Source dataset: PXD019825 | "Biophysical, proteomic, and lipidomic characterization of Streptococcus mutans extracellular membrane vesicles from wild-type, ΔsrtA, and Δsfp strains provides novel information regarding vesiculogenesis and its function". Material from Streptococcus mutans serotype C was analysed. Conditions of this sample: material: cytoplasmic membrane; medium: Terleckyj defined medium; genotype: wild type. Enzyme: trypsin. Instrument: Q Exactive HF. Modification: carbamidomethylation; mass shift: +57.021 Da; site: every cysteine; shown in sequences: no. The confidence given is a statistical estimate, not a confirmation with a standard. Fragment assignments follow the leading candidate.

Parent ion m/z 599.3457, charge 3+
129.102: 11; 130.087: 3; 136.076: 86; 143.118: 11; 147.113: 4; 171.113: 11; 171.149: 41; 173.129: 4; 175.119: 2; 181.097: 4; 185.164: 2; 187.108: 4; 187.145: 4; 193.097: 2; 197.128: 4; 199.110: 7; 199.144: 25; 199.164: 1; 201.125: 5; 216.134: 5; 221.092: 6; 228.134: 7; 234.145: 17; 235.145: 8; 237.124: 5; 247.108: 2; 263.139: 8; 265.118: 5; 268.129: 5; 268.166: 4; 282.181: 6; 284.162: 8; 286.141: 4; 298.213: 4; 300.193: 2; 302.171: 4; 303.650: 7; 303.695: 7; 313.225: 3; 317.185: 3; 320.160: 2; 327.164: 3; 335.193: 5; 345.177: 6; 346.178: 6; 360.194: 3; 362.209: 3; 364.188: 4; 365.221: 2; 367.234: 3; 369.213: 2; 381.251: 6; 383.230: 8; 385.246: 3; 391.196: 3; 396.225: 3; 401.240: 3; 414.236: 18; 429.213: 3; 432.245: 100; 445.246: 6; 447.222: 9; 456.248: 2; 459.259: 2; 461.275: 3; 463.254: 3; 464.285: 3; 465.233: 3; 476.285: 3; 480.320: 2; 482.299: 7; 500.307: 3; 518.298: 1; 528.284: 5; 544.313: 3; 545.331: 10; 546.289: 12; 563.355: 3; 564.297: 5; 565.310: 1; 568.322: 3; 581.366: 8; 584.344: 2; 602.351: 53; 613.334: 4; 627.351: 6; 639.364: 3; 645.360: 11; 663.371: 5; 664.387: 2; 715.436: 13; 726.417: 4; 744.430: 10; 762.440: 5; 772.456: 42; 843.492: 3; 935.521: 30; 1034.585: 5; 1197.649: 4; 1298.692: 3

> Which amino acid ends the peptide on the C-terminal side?
Lysine, i.e. K.

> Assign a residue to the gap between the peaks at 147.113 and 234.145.
The peaks are 87.032 apart, matching serine (S) with residue mass 87.032.

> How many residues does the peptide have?
It has 17 residues.

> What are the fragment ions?
432.245 is y4, 136.076 is imm Y, 602.351 is y6, 772.456 is y8, 171.149 is a2, 935.521 is y9, 199.144 is b2, 414.236 is y4-18, 234.145 is y2, 715.436 is y7, 171.113 is int(GI), 129.102 is y1-18, 143.118 is int(GI-28), 744.430 is b7-18, 545.331 is y5, 581.366 is b6-18, 235.145 is int(YV-28), 284.162 is int(SLT-18), 263.139 is int(YV), 199.110 is int(PT), 228.134 is int(GIG), 282.181 is int(VSL-18), 381.251 is int(IGLP), 221.092 is int(YG), 346.178 is int(TYV-18), 265.118 is int(TY), 335.193 is y3, 237.124 is int(TY-28), 268.129 is int(PTS-18), 1034.585 is y10, 216.134 is y2-18, 762.440 is b7, 201.125 is int(SL), 302.171 is int(SLT), 268.166 is int(GLP), 187.108 is int(VS), 298.213 is b3, 173.129 is int(SL-28), 1197.649 is y11, 181.097 is int(PT-18), 286.141 is int(PTS), 364.188 is int(TYV), 147.113 is y1, 317.185 is y3-18, 367.234 is b4-18, 401.240 is int(VSLT), 843.492 is b8-18, 385.246 is b4, 391.196 is int(YGIG), 465.233 is int(SLTY), 130.087 is y1-17, 1298.692 is y12, 193.097 is int(YG-28), 247.108 is int(TY-18), 369.213 is int(GLPT), 459.259 is y9-18^2, 584.344 is y6-18, 480.320 is b5-18, 320.160 is int(VYG), 300.193 is int(VSL)

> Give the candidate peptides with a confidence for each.
VVVSLTYVYGIGLPTSK (prob. 0.99)

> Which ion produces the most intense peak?
The annotation at m/z 432.245 is y4, which stands for the last 4 residues (PTSK), charge 1+.

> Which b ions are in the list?
b2, b3, b4 and b7.